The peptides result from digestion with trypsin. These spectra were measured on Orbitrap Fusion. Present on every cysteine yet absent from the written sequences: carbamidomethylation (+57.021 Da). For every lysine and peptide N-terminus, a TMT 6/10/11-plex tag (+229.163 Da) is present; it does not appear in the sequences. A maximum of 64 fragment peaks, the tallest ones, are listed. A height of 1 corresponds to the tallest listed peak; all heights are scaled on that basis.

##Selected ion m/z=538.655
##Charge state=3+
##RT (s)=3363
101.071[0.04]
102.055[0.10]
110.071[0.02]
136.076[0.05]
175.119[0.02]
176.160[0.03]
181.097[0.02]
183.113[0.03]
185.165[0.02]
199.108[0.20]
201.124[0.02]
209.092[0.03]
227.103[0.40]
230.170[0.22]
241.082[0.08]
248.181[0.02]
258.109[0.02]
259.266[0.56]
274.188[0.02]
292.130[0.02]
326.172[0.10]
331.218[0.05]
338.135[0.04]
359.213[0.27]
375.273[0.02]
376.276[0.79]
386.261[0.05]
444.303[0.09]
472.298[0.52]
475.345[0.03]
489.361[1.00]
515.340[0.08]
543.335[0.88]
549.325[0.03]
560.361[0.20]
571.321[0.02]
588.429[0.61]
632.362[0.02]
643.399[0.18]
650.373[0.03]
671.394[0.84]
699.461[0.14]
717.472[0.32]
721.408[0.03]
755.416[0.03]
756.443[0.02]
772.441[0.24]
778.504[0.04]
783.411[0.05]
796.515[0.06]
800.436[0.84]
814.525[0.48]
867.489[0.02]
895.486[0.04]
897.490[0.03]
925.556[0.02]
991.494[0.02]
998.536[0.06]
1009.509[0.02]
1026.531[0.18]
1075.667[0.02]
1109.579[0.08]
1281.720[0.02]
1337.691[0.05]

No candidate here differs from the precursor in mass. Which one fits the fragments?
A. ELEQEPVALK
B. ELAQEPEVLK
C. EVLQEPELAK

Answer B: ELAQEPEVLK.

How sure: 0.99
Annotated peaks:
m/z 376.276: y1 +K
m/z 489.361: y2 +L
m/z 588.429: y3 +V
m/z 717.472: y4 +E
m/z 814.525: y5 +P
m/z 359.213: b1 +E
m/z 472.298: b2 +L
m/z 543.335: b3 +A
m/z 671.394: b4 +Q
m/z 800.436: b5 +E
m/z 897.490: b6 +P
m/z 1026.531: b7 +E
m/z 699.461: y4-H2O
m/z 796.515: y5-H2O
m/z 925.556: y6-H2O
m/z 783.411: b5-NH3
m/z 1009.509: b7-NH3
m/z 331.218: a1
m/z 444.303: a2
m/z 515.340: a3
m/z 643.399: a4
m/z 772.441: a5
m/z 998.536: a7
m/z 199.108: EP-CO internal
m/z 209.092: EP-H2O internal
m/z 227.103: EP internal
m/z 258.109: QE internal
m/z 326.172: PEV internal
m/z 101.071: imm. Q
m/z 102.055: imm. E
m/z 230.170: intact tag